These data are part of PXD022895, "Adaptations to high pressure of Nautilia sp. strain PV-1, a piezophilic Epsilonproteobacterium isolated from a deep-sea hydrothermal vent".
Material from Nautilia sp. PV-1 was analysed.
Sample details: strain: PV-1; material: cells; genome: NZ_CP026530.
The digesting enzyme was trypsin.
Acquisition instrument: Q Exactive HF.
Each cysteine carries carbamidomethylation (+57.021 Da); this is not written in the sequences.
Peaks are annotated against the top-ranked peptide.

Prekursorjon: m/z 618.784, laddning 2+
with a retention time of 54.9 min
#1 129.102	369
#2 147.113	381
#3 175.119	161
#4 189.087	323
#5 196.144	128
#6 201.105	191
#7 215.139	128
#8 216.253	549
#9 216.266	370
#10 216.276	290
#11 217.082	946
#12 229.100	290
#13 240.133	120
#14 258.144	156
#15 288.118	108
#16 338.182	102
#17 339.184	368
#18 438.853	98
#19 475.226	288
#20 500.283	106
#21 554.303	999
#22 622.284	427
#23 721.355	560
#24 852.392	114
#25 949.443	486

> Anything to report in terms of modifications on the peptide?
No modification to report.

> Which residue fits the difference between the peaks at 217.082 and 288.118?
Peak-to-peak difference 71.036; matches alanine (A), residue mass 71.037.

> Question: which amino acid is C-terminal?
It is lysine (K).

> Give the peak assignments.
129.102 (y1-H2O), 147.113 (y1), 189.087 (a2), 201.105 (PM-CO internal), 217.082 (b2), 229.100 (PM internal), 258.144 (y2-H2O), 288.118 (b3), 475.226 (y9++), 622.284 (y6), 721.355 (y7), 852.392 (y8), 949.443 (y9)

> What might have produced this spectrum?
1) SEAPMVGTGMEK, 0.99

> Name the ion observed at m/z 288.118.
m/z 288.118 is due to b3, that is, the first 3 residues (SEA), charge 1+.

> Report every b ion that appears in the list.
b2 and b3.

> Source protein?
DNA-directed RNA polymerase subunit beta (rpoB, B9L7J6, Nautilia profundicola), residues 708 to 719.